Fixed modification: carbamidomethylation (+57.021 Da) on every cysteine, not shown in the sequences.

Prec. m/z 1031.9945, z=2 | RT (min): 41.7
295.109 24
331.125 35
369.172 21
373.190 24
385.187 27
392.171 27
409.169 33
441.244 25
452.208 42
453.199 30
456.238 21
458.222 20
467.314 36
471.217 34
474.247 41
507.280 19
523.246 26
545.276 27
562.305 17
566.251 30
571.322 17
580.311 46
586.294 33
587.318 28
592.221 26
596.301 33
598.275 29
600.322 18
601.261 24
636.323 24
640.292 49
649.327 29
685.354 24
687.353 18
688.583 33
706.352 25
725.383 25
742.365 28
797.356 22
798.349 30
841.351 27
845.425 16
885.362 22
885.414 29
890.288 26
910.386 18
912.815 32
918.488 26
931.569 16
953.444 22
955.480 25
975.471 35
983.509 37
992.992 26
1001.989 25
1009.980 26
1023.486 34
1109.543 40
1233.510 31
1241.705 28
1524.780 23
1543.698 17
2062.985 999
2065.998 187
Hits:
* GGPATTLSGPDGVDVVTFGCR, 80%
Observed mass: 2061.974 Da
Peak labels:
- 392.171: y3
- 580.311: b7-H2O
- 640.292: y5
- 685.354: b8
- 742.365: b9
- 953.444: y8
- 1023.486: prec-NH3^2
- 1109.543: y10
- 1524.780: b17
- 2062.985: prec

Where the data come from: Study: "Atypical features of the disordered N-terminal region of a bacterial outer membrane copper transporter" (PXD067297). Sampled organism(s): Caulobacter vibrioides NA1000. Sample conditions: strain: NA1000; medium: PYE. Peptides were generated by digestion with trypsin. Analysis was carried out on timsTOF Pro.